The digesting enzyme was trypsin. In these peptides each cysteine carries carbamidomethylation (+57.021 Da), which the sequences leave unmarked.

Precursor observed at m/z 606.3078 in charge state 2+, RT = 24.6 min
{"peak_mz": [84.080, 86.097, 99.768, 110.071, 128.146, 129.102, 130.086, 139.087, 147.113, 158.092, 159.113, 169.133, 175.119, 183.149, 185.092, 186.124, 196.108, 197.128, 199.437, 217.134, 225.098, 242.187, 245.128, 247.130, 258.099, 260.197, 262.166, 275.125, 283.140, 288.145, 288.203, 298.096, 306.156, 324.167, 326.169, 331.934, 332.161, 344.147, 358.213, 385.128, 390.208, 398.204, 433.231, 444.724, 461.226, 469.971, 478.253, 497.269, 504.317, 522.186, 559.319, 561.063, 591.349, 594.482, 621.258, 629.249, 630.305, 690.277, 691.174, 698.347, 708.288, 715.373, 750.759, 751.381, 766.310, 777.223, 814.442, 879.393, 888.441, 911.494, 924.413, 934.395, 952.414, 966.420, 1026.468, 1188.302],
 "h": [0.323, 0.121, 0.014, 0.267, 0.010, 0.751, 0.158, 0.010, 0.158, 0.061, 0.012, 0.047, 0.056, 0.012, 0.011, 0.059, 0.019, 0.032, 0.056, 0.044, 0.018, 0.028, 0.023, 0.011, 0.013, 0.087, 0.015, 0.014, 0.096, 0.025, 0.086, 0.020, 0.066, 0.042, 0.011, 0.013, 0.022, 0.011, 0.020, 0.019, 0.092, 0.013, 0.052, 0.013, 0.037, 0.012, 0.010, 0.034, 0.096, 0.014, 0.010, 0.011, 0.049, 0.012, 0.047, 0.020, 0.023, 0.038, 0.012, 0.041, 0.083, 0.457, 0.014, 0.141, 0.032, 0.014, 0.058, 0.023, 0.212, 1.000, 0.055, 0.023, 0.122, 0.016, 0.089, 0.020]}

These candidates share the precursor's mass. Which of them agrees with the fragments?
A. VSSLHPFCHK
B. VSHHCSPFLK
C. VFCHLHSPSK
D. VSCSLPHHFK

VSHHCSPFLK (B). The matched b and y ions number 1 for A, 12 for B, 1 for C and 2 for D.

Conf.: fairly high
Peak assignments: 84.080: immonium K-NH3; 86.097: immonium L/I; 110.071: immonium H; 129.102: y1-H2O+; 130.086: y1-NH3+; 147.113: y1+; 159.113: a2+; 242.187: y2-H2O+; 260.197: y2+; 306.156: b3-H2O+; 324.167: b3+; 332.161: int SPF; 358.213: int PFL; 385.128: int HCS; 433.231: a4+; 444.724: y7++; 461.226: b4+; 504.317: y4+; 522.186: int SHHC; 591.349: y5+; 621.258: b5+; 690.277: b6-H2O+; 708.288: b6+; 751.381: y6+; 888.441: y7+; 924.413: a8+; 934.395: b8-H2O+; 952.414: b8+
Further peaks fit a co-eluting peptide: DGKPVPLDTNR (2+, m/z 606.32): 175.119: y1+; 390.208: y3+; 398.204: b4+; 497.269: b5+; 715.373: y6+; 814.442: y7+; 911.494: y8+